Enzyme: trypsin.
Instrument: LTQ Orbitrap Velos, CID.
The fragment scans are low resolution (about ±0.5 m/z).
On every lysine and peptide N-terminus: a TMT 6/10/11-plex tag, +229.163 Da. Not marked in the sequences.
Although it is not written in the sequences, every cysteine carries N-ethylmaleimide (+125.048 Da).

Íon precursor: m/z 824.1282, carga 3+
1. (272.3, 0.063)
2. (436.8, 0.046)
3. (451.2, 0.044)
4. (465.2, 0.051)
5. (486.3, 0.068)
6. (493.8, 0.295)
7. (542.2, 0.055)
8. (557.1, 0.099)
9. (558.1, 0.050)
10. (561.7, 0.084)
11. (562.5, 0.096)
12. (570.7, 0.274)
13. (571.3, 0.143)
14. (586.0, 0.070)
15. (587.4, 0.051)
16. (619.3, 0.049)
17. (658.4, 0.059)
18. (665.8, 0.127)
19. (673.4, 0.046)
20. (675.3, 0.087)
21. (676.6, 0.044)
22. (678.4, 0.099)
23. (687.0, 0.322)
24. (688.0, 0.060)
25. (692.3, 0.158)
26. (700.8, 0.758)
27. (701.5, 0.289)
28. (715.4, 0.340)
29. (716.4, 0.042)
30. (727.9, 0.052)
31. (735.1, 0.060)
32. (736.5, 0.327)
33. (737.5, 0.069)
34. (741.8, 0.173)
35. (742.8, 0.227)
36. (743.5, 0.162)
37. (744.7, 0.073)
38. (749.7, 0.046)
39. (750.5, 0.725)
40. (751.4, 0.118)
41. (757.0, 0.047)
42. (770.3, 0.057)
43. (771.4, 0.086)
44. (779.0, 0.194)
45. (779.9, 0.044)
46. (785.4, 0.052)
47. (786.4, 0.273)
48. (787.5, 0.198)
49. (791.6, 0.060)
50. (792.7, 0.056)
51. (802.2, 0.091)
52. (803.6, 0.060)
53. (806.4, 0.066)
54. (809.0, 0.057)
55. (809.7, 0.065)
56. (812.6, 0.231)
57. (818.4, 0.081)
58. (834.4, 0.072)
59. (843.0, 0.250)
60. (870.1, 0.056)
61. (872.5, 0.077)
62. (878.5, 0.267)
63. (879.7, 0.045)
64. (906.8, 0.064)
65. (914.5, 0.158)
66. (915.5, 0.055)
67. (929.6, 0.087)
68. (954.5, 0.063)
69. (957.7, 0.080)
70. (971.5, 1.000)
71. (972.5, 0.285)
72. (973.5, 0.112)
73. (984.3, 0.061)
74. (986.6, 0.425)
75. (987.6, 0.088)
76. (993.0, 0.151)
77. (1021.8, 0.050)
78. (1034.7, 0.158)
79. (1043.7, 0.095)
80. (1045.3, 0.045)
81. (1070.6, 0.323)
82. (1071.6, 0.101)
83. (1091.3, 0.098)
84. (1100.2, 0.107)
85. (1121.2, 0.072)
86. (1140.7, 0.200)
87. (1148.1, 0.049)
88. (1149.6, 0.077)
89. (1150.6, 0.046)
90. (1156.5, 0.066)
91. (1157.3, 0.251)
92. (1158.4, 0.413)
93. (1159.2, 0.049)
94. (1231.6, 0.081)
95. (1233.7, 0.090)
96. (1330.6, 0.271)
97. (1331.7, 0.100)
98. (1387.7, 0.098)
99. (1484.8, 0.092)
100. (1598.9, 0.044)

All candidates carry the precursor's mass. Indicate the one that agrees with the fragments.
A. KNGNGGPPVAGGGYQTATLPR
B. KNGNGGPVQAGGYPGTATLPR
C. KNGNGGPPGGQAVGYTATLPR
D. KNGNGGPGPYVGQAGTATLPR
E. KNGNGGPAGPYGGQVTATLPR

D; KNGNGGPGPYVGQAGTATLPR.

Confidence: 99%
Assigned peaks:
- 658.4: y6
- 715.4: y7 +G
- 786.4: y8 +A
- 914.5: y9 +Q
- 971.5: y10 +G
- 1070.6: y11 +V
- 1233.7: y12 +Y
- 1330.6: y13 +P
- 665.8: y13++
- 1387.7: y14 +G
- 1484.8: y15 +P
- 742.8: y15++
- 771.4: y16++ +G
- 1598.9: y17 +G
- 587.4: b1 +K
- 701.5: b2 +N
- 872.5: b4 +GN
- 436.8: b4++
- 929.6: b5 +G
- 465.2: b5++
- 986.6: b6 +G
- 493.8: b6++
- 1140.7: b8 +PG
- 619.3: b9++ +P
- 700.8: b10++ +Y
- 750.5: b11++ +V
- 779.0: b12++ +G
- 843.0: b13++ +Q
- 878.5: b14++ +A
- 957.7: b16++ +GT
- 993.0: b17++ +A
- 1043.7: b18++ +T
- 1100.2: b19++ +L
- 954.5: y10-NH3
- 1034.7: b18-H2O++
- 1091.3: b19-H2O++
- 673.4: a2
- 818.4: p-H2O+++
- 716.4: y7 isotope
- 915.5: y9 isotope
- 972.5: y10 isotope
- 987.6: b6 isotope
- 1071.6: y11 isotope
- 1331.7: y13 isotope